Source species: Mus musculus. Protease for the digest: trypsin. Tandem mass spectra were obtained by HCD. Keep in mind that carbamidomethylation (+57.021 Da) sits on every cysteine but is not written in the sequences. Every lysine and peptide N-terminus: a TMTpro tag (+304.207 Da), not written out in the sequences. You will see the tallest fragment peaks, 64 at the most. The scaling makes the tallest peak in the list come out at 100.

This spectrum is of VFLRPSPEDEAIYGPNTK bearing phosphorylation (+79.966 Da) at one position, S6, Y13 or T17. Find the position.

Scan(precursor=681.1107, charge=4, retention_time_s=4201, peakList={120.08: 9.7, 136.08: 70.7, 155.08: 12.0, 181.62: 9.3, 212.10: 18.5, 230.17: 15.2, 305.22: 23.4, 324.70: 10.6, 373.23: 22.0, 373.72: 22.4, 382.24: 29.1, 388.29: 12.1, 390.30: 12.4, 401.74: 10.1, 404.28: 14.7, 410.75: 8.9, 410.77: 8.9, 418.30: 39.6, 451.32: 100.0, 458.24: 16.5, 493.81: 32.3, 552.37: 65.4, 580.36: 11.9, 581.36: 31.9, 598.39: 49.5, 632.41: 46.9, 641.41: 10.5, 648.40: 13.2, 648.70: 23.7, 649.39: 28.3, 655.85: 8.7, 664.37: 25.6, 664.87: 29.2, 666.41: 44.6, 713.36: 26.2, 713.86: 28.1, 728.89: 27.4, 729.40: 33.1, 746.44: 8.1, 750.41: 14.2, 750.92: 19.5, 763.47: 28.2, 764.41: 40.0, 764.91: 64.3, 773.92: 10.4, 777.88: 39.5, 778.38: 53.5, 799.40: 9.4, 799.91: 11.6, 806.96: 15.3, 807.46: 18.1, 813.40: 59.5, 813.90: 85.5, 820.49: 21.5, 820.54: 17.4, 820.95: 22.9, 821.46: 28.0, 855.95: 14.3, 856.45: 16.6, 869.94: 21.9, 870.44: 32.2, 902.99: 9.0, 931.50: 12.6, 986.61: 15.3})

Answer: S6 (VFLRPS(+79.97)PEDEAIYGPNTK). The modification must be on S6, not on Y13, to fit b9^2 at 713.36, b10^2 at 777.88 and b11^2 at 813.40. Ion evidence (y2 at 552.37, y3 at 666.41 and b11^2 at 813.40) fits S6, not T17.

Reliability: 0.99
Fragment ions: 451.32 (y1) | 552.37 (y2) | 666.41 (y3) | 763.47 (y4) | 382.24 (y4^2) | 820.49 (y5) | 410.75 (y5^2) | 404.28 (b1) | 820.54 (b4) | 410.77 (b4^2) | 655.85 (b8^2) | 713.36 (b9^2) | 777.88 (b10^2) | 813.40 (b11^2) | 869.94 (b12^2) | 648.40 (y3-H2O) | 649.39 (y3-NH3) | 324.70 (y3-H2O^2) | 746.44 (y4-NH3) | 373.23 (y4-H2O^2) | 373.72 (y4-NH3^2) | 401.74 (y5-H2O^2) | 986.61 (b6-H3PO4) | 493.81 (b6-H3PO4^2) | 664.37 (b9-H3PO4^2) | 728.89 (b10-H3PO4^2) | 764.41 (b11-H3PO4^2) | 820.95 (b12-H3PO4^2) | 155.08 (int(GP)) | 212.10 (int(PN)) | 120.08 (Imm-F) | 136.08 (Imm-Y) | 305.22 (tag ion) | 664.87 (b9-H3PO4^2 isotope) | 713.86 (b9^2 isotope) | 729.40 (b10-H3PO4^2 isotope) | 764.91 (b11-H3PO4^2 isotope) | 778.38 (b10^2 isotope) | 813.90 (b11^2 isotope) | 821.46 (b12-H3PO4^2 isotope) | 870.44 (b12^2 isotope)